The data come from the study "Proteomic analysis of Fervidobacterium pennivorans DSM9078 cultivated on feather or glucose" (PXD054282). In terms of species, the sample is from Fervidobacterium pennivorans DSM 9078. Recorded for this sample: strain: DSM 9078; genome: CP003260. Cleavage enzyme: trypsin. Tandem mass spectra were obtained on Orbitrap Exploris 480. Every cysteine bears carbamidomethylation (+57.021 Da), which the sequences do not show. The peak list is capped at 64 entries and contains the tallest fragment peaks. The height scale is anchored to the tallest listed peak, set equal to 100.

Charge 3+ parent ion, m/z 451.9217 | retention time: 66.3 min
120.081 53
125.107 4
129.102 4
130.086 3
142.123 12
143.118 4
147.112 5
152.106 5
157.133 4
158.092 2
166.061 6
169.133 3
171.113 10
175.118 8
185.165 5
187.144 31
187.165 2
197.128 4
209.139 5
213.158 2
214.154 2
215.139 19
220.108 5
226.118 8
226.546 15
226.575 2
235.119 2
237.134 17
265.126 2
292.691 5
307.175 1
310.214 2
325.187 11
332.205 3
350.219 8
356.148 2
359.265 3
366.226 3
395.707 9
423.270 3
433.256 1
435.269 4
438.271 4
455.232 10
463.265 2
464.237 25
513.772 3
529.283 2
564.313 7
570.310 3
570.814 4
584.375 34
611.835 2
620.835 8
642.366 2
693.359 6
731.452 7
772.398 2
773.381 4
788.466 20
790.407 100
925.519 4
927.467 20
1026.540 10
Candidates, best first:
1. LTIVHPEEFLR [99%]
Theoretical neutral mass: 1352.7452 Da
Intensity explained: 65%
Backbone bonds with an ion: 9 of 10
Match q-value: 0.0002
Precursor neutral mass: 1352.743 Da
Peak labels:
120.081 53 F immonium
125.107 4 unknown
129.102 4 unknown
130.086 3 unknown
142.123 12 unknown
143.118 4 unknown
147.112 5 unknown
152.106 5 unknown
157.133 4 unknown
158.092 2 y1-17
166.061 6 unknown
169.133 3 unknown
171.113 10 unknown
175.118 8 y1
185.165 5 internal IV-28
187.144 31 a2
187.165 2 unknown
197.128 4 b2-18
209.139 5 internal VH-28
213.158 2 internal IV
214.154 2 unknown
215.139 19 b2
220.108 5 unknown
226.118 8 unknown
226.546 15 unknown
226.575 2 unknown
235.119 2 internal HP
237.134 17 internal VH
265.126 2 unknown
292.691 5 unknown
307.175 1 unknown
310.214 2 b3-18
325.187 11 unknown
332.205 3 unknown
350.219 8 internal IVH
356.148 2 unknown
359.265 3 unknown
366.226 3 unknown
395.707 9 y6^2
423.270 3 unknown
433.256 1 unknown
435.269 4 y3
438.271 4 unknown
455.232 10 y7-18^2
463.265 2 unknown
464.237 25 y7^2
513.772 3 y8^2
529.283 2 unknown
564.313 7 y4
570.310 3 y9^2
570.814 4 y9^2 isotope
584.375 34 unknown
611.835 2 y10-18^2
620.835 8 y10^2
642.366 2 unknown
693.359 6 y5
731.452 7 unknown
772.398 2 y6-18
773.381 4 y6-17
788.466 20 unknown
790.407 100 y6
925.519 4 unknown
927.467 20 y7
1026.540 10 y8